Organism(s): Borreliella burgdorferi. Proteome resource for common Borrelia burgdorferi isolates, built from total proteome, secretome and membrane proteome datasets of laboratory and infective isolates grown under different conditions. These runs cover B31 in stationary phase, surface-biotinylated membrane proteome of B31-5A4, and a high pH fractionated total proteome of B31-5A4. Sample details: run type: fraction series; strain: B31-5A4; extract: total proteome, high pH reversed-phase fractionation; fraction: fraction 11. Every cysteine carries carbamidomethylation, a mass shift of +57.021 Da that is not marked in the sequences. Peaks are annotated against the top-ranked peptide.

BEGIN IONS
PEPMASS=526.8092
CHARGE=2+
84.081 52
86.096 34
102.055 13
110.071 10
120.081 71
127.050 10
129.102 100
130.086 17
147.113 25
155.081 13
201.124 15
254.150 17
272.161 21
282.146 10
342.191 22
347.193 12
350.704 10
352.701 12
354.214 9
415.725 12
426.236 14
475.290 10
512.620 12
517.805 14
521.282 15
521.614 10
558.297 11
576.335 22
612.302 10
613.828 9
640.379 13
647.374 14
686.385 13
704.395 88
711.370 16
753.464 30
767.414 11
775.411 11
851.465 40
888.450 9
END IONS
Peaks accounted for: none
Possible peptides: unknown